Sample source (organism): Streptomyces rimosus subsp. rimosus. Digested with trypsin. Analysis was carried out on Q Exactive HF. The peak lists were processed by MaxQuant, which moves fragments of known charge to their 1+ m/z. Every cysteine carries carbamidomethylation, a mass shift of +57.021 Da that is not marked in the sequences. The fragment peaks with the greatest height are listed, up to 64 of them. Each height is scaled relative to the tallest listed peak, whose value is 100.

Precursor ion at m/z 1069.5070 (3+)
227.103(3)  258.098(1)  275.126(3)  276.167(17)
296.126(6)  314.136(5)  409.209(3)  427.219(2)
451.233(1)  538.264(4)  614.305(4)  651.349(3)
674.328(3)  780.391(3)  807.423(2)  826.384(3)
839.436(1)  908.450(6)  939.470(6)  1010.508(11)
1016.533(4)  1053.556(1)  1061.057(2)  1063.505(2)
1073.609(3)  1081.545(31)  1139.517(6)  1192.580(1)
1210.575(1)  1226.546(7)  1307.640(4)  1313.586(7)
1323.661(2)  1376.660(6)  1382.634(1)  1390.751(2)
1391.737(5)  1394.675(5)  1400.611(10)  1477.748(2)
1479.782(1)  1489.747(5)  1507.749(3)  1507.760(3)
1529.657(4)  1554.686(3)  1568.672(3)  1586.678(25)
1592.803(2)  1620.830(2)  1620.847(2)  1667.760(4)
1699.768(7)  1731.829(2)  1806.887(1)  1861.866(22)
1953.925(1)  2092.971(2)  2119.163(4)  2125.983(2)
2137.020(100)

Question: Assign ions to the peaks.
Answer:
mz,ion
451.233,y3+ +FER
538.264,y4+ +S
651.349,y5+ +L
780.391,y6+ +E
908.450,y8+ +GA
1139.517,y10+ +AC
1226.546,y11+ +S
1313.586,y12+ +S
1400.611,y13+ +S
1529.657,y14+ +E
1586.678,y15+ +G
1699.768,y16+ +I
2125.983,y20+
275.126,b2+ +HH
614.305,b5+ +PEL
826.384,b7+ +PD
939.470,b8+ +L
1010.508,b9+ +A
1081.545,b10+ +A
1307.640,b12+ +PE
1394.675,b13+ +S
1507.749,b14+ +L
1620.830,b15+ +I
839.436,b16++ +G
1568.672,y15-H2O+
1376.660,b13-H2O+
1489.747,b14-H2O+
1053.556,a10+
227.103,internal-PE
296.126,internal-PES-H2O
314.136,internal-PES
427.219,internal-PESL

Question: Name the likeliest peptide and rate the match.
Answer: HHPELPDLAAPESLIGESSSACGAELSFER
Posterior probability: 0.99

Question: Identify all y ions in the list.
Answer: y3, y4, y5, y6, y8, y10, y11, y12, y13, y14, y15, y16 and y20.

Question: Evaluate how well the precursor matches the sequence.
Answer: With a calculated m/z of 1069.5068, the error comes to +0.2 ppm.